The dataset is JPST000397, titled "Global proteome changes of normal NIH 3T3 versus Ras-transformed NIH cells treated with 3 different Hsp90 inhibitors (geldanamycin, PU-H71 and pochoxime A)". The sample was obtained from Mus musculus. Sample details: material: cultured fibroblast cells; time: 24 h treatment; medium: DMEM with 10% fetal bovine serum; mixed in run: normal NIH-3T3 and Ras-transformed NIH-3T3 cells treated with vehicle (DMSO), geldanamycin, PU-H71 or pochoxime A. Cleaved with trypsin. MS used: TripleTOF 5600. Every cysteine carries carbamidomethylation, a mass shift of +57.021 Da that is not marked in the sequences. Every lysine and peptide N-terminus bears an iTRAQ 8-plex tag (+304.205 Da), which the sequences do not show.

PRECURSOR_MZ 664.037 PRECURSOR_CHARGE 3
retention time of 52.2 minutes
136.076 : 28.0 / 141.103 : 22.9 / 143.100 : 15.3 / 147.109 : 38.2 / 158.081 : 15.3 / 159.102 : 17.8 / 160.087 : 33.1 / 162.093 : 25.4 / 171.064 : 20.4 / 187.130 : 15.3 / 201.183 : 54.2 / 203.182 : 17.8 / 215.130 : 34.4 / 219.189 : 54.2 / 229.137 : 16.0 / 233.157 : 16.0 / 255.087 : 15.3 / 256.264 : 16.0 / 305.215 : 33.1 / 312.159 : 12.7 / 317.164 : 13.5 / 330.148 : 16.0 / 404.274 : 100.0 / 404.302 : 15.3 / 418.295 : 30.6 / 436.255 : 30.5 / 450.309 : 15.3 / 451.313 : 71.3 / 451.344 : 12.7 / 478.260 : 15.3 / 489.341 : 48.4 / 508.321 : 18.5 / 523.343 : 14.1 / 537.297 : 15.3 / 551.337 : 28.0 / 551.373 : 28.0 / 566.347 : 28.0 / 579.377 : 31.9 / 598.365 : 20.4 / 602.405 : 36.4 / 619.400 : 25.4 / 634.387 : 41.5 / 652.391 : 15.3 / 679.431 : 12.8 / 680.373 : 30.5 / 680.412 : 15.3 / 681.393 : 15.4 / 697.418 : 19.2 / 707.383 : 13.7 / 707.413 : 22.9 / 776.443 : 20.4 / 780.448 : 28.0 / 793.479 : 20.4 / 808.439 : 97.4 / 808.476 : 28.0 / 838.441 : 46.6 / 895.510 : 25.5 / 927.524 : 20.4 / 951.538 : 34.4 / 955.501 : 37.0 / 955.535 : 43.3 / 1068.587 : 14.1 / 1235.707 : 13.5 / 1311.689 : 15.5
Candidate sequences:
* VFEQFLENLDK	confident, 99%
Modified residues: only the fixed ones
Chemical formula: C78[13C]14H144N20[15N]2O26
Calculated mass: 1989.1033 Da
Intensity explained: 28%
Protein: DNA primase small subunit (Prim1, P20664)
Location: 391-401
Species: Mus musculus
Matched peaks:
136.076 : 28.0 = ? / 141.103 : 22.9 = ? / 143.100 : 15.3 = ? / 147.109 : 38.2 = ? / 158.081 : 15.3 = ? / 159.102 : 17.8 = ? / 160.087 : 33.1 = ? / 162.093 : 25.4 = ? / 171.064 : 20.4 = ? / 187.130 : 15.3 = ? / 201.183 : 54.2 = ? / 203.182 : 17.8 = ? / 215.130 : 34.4 = ? / 219.189 : 54.2 = ? / 229.137 : 16.0 = ? / 233.157 : 16.0 = ? / 255.087 : 15.3 = ? / 256.264 : 16.0 = ? / 305.215 : 33.1 = intact tag / 312.159 : 12.7 = ? / 317.164 : 13.5 = ? / 330.148 : 16.0 = ? / 404.274 : 100.0 = b1 / 404.302 : 15.3 = ? / 418.295 : 30.6 = ? / 436.255 : 30.5 = ? / 450.309 : 15.3 = ? / 451.313 : 71.3 = y1 / 451.344 : 12.7 = ? / 478.260 : 15.3 = ? / 489.341 : 48.4 = ? / 508.321 : 18.5 = ? / 523.343 : 14.1 = ? / 537.297 : 15.3 = ? / 551.337 : 28.0 = ? / 551.373 : 28.0 = ? / 566.347 : 28.0 = y2 / 579.377 : 31.9 = ? / 598.365 : 20.4 = ? / 602.405 : 36.4 = ? / 619.400 : 25.4 = ? / 634.387 : 41.5 = ? / 652.391 : 15.3 = a3 / 679.431 : 12.8 = y3 / 680.373 : 30.5 = ? / 680.412 : 15.3 = ? / 681.393 : 15.4 = ? / 697.418 : 19.2 = ? / 707.383 : 13.7 = ? / 707.413 : 22.9 = ? / 776.443 : 20.4 = y4-NH3 / 780.448 : 28.0 = ? / 793.479 : 20.4 = y4 / 808.439 : 97.4 = b4 / 808.476 : 28.0 = ? / 838.441 : 46.6 = ? / 895.510 : 25.5 = ? / 927.524 : 20.4 = a5 / 951.538 : 34.4 = ? / 955.501 : 37.0 = ? / 955.535 : 43.3 = b5 / 1068.587 : 14.1 = b6 / 1235.707 : 13.5 = ? / 1311.689 : 15.5 = b8